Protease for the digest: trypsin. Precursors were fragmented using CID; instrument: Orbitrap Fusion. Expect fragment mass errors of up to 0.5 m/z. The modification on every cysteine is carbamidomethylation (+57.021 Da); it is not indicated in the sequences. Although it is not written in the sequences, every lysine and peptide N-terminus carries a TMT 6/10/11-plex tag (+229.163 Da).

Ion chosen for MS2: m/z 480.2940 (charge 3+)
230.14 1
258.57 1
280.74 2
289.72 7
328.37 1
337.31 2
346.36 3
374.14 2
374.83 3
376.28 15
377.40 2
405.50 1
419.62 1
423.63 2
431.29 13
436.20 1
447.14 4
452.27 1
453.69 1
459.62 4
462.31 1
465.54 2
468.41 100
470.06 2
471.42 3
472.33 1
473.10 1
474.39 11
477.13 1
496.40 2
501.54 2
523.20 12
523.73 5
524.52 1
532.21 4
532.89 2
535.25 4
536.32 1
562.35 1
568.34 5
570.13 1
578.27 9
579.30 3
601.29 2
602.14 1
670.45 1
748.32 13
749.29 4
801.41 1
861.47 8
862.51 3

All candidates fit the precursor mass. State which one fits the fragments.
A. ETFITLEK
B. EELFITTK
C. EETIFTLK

Choice B (EELFITTK). The matched b and y ions number 1 for A, 9 for B and 1 for C.

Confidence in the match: very high
Fragment annotation: y1 (376.28) | b5²⁺ (431.29) | b4 (748.32) | b7-H2O²⁺ (523.20) | precursor-H2O³⁺ (474.39) | y3 (578.27) | b5 (861.47) | y3²⁺ (289.72) | b4 13C (749.29) | y4²⁺ (346.36) | y3 13C (579.30) | b4²⁺ (374.83) | b5 13C (862.51) | b3 (601.29) | y1 13C (377.40) | b3 13C (602.14)